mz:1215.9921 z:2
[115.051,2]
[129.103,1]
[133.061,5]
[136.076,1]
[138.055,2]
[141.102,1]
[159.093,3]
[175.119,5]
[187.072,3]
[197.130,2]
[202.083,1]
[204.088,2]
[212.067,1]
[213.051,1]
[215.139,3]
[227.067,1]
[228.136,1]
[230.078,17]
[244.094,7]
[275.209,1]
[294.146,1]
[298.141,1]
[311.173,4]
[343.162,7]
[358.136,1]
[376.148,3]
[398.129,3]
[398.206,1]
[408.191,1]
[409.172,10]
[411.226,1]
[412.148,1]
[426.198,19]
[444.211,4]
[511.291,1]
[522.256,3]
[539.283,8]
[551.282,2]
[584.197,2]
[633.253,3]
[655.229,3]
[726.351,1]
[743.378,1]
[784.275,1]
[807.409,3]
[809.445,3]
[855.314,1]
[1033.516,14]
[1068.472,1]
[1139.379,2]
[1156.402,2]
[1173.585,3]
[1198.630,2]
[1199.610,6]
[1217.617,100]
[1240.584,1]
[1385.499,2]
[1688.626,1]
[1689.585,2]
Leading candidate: DNLTLWTSDTQGDEAEAGEGGEN, carrying a sodium ion in place of a proton (+21.982 Da) at an undetermined site (fairly high)
Source protein: 14-3-3 protein zeta/delta (YWHAZ, P63104)
Protein positions: 223-245
Protein's organism: Homo sapiens
Precursor neutral mass: 2429.970 Da
Assignments: y1 (133.061) | y4 (398.129) | y6 (584.197) | y7 (655.229) | y8 (784.275) | y9 (855.314) | y12 (1156.402) | y14 (1385.499) | y17 (1688.626) | b2 (230.078) | b3 (343.162) | b4 (444.211) | b6 (743.378) | y1-H2O (115.051) | y12-NH3 (1139.379) | b2-H2O (212.067) | b2-NH3 (213.051) | b4-H2O (426.198) | b5-H2O (539.283) | b6-NH3 (726.351) | a2 (202.083) | internal GEG (244.094) | immonium W (159.093)

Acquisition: The sample derives from Homo sapiens. The sample: strain: HCT116 RAD21-mAID-mClover OsTIR1; material: chromatin-bound protein immunoprecipitate. The digestion used trypsin. The mass spectrometer was Q Exactive. Fragments with a clear isotope pattern were recalculated as singly charged ions.